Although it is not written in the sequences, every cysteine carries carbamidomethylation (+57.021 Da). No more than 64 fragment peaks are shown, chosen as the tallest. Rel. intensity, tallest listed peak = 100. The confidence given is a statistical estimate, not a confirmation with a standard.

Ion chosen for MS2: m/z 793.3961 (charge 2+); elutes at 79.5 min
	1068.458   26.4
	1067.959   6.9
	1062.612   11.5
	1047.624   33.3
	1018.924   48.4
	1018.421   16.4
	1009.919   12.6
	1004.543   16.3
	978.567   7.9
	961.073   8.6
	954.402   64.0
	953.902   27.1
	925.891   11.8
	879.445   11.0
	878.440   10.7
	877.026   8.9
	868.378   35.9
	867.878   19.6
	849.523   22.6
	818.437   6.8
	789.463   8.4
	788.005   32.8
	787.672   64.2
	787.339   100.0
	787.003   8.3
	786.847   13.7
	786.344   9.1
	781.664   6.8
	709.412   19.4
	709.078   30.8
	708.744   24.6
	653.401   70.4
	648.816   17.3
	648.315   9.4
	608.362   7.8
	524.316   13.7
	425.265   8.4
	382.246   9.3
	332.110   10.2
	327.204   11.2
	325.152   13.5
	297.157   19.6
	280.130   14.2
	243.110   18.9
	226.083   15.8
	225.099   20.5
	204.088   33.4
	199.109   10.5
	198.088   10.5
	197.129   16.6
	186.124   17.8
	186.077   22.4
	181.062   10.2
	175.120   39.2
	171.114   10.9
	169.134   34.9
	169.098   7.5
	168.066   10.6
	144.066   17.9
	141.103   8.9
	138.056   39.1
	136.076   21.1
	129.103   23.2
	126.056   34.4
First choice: SEDIHSVEIVGGSTR - 0.90
PTMs: none
Chemical formula: C65H108N20O26
Theoretical neutral mass: 1584.7744 Da
Mass error: +2.1 ppm
Intensity explained: 5%
Bond coverage: 4 of 14
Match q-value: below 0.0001
Annotation:
175.120	y(1)
818.437	y(8)
1004.543	y(10)
332.110	b(3)

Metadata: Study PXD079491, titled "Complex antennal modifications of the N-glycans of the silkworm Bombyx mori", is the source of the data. The material is from Bombyx mori. Sample conditions: extract: HILIC glycopeptide enrichment, trypsin in-solution digest. Digestion protease: trypsin. Instrument = Q Exactive HF; fragmentation = HCD.